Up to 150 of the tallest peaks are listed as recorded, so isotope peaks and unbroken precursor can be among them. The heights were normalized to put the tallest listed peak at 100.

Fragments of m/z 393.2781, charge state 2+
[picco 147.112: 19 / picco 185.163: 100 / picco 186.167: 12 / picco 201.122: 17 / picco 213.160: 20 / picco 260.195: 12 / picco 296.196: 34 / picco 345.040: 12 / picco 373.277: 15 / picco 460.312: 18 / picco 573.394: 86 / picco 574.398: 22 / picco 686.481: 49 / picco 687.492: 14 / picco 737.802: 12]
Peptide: VIISILK
Match probability: 0.35
Other contenders: VILSLIK - 0.30; VLLSLLK - 0.30
The I/L forms fit the peaks equally well.
Precursor neutral mass: 784.542 Da
Assigned peaks (best match):
m/z 147.11: y1
m/z 260.20: y2
m/z 373.28: y3
m/z 460.31: y4
m/z 573.39: y5
m/z 686.48: y6
m/z 213.16: b2
m/z 185.16: a2
m/z 201.12: int(IS)
m/z 186.17: a2 isotope
m/z 574.40: y5 isotope

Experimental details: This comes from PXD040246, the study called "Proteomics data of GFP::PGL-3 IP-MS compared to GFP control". Sample organism: Caenorhabditis elegans. The sample: material: embryos; treatment: heat stress (26 °C); extract: GFP-Trap immunoprecipitation. Proteolysis was carried out with trypsin. Note that the data were acquired on Orbitrap Exploris 480 with HCD fragmentation.